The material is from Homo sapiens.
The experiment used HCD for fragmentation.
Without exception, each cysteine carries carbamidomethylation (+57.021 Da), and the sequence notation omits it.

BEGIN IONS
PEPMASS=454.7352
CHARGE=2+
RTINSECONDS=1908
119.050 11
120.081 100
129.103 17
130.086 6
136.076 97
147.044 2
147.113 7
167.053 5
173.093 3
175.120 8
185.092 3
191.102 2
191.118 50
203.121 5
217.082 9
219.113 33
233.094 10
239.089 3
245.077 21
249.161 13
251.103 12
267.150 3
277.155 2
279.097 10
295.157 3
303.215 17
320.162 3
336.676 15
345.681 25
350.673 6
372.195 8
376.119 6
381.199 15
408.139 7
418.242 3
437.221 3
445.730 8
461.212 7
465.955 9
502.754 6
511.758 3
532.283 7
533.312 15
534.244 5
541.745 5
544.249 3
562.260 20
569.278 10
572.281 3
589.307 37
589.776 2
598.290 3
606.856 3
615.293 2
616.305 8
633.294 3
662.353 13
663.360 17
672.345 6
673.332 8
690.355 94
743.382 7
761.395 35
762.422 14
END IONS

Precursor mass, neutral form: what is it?
907.456 Da. Working: subtract the proton mass 1.00728 from the m/z, then multiply by 2.

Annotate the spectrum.
147.113 = y1+; 303.215 = y2+; 418.242 = y3+; 532.283 = y4+; 589.307 = y5+; 295.157 = y5++; 690.355 = y6+; 345.681 = y6++; 761.395 = y7+; 381.199 = y7++; 219.113 = b2+; 320.162 = b3+; 129.103 = y1-H2O+; 130.086 = y1-NH3+; 572.281 = y5-NH3+; 672.345 = y6-H2O+; 673.332 = y6-NH3+; 336.676 = y6-H2O++; 743.382 = y7-H2O+; 372.195 = y7-H2O++; 191.118 = a2+; 445.730 = precursor-H2O++; 173.093 = internal-AT; 120.081 = imm(F)

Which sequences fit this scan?
FATGNDRK, probability 99%

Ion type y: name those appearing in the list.
y1, y2, y3, y4, y5, y6 and y7.